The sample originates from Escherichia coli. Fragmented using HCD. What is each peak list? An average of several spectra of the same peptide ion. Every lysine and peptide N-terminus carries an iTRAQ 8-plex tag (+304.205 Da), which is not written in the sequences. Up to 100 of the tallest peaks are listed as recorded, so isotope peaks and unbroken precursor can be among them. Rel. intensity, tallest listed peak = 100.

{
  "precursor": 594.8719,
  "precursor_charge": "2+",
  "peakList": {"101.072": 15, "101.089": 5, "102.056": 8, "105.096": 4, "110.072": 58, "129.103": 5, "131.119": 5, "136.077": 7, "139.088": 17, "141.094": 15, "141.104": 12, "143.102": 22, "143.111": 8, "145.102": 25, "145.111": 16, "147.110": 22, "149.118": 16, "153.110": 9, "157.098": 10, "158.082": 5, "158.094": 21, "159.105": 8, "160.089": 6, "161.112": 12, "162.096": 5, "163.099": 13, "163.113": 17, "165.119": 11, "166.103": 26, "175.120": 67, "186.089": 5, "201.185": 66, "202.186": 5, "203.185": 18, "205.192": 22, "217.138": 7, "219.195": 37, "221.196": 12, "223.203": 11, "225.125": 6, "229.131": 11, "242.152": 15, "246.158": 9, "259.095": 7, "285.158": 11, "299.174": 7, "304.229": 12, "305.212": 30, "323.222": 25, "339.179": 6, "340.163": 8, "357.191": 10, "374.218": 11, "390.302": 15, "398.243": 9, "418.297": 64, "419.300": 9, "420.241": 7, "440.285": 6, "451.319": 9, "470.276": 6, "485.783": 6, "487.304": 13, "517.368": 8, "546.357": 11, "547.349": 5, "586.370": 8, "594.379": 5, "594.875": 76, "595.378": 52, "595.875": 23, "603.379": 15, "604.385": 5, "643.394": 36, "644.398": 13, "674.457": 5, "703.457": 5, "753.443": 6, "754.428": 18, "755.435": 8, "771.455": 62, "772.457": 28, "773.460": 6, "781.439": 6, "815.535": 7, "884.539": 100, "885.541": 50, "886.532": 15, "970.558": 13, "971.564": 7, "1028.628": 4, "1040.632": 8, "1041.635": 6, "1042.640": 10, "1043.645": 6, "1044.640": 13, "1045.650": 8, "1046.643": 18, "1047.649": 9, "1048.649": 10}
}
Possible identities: {"IQGVIQAR": "confident, 99%"}
Modified residues: only the fixed ones
Chemical formula: C45[13C]7H93N16[15N]O14
Monoisotopic mass: 1187.7293 Da
Matched intensity: 41%
Bond coverage: 7 of 7
Source protein: ATP phosphoribosyltransferase (hisG, P60757)
Location: 217-224
Species: Escherichia coli
Order taken from the database: none
Matched peaks: imm Q 101.072, y1-NH3+ 158.094, y1+ 175.120, y2-NH3+ 229.131, y2+ 246.158, int QGV 285.158, intact tag 305.212, y3-NH3+ 357.191, y3+ 374.218, a1+ 390.302, int QGVI 398.243, b1+ 418.297, b1+ isotope 419.300, y4-NH3+ 470.276, y4+ 487.304, b2+ 546.357, y5+ 586.370, precursor++ 594.875, precursor++ isotope 595.378, precursor++ 2nd isotope 595.875, b3+ 603.379, b3+ isotope 604.385, y6+ 643.394, y6+ isotope 644.398, y7-NH3+ 754.428, y7-NH3+ isotope 755.435, y7+ 771.455, y7+ isotope 772.457, y7+ 2nd isotope 773.460, b5+ 815.535